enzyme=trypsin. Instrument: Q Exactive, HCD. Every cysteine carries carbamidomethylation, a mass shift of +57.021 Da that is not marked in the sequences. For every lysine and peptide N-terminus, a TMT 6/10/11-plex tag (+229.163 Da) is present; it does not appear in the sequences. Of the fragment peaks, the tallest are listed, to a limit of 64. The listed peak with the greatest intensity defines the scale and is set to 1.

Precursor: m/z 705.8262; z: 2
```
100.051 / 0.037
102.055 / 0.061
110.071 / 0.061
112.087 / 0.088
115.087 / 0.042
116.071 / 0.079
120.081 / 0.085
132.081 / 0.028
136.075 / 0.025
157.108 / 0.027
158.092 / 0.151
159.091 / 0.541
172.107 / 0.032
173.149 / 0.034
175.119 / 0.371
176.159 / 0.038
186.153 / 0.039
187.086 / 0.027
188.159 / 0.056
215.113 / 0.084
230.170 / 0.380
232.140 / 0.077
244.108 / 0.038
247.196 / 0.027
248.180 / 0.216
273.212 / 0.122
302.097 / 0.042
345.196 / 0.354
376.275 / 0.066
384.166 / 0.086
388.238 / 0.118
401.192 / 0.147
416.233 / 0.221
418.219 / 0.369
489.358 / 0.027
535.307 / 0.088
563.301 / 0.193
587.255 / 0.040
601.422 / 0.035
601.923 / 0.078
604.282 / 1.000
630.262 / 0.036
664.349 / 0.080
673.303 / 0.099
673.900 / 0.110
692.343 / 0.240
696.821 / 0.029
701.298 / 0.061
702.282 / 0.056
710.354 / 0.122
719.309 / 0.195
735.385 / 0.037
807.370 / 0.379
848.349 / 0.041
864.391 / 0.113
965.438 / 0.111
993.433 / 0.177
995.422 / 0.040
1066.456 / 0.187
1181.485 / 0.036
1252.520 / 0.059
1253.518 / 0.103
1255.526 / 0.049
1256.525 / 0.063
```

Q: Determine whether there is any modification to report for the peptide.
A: Yes, modified as follows: deamidation on N5.

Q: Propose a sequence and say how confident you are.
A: DAFEN(deam)GEWGR
Posterior probability: 99%

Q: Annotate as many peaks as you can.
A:
y5: 604.282
Imm-W: 159.091
whole tag: 230.170
b5: 807.370
y1: 175.119
y3: 418.219
b1: 345.196
b4: 692.343
b2: 416.233
y6: 719.309
b3: 563.301
y9: 1066.456
b7: 993.433
y1-NH3: 158.092
y3-NH3: 401.192
a2: 388.238
b6: 864.391
a7: 965.438
a3: 535.307
Imm-R-NH3: 112.087
Imm-F: 120.081
y2-NH3: 215.113
a4: 664.349
y2: 232.140
Imm-E: 102.055
y6-H2O: 701.298
y6-NH3: 702.282
internal EN(deam)G: 302.097
y7: 848.349
y8: 995.422
y5-NH3: 587.255
internal WG: 244.108
prec-H2O^2: 696.821
y1-H2O: 157.108